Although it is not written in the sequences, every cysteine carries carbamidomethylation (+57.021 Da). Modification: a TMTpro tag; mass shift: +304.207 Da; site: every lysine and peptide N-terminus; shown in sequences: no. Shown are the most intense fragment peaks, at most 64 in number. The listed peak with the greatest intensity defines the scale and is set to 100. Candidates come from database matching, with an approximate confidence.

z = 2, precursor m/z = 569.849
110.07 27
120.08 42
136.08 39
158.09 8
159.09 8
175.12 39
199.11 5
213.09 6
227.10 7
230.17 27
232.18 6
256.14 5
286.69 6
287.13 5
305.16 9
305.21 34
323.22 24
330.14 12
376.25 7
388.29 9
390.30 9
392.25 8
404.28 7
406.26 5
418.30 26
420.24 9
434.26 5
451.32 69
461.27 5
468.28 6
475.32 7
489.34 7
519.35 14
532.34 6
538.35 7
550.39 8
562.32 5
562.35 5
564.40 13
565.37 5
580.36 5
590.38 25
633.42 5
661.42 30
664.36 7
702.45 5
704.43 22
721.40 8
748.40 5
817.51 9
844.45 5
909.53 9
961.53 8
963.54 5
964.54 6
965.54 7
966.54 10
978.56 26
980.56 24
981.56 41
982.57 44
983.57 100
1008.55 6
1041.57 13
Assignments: 175.12 y1 | 721.40 y6 | 418.30 b1 | 519.35 b2 | 590.38 b3 | 704.43 b4 | 817.51 b5 | 158.09 y1-NH3 | 305.16 y2-NH3 | 390.30 a1 | 287.13 internal TAN | 120.08 immonium F | 305.21 whole tag
Interpretation: ITANLFR - 90%
Mods: only the fixed ones; Chemical formula: C46[13C]7H88N12[15N]2O13; Matched intensity: 25%; Bonds covered: 6 of 6; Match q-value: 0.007; Stretches of unproven order: none

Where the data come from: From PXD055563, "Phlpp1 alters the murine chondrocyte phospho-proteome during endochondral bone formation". In terms of species, the sample is from Mus musculus. The sample: material: chondrocytes; extract: total protein (unenriched); fraction: 06. The protein sample was treated with trypsin for digestion. The data come from Orbitrap Fusion Lumos.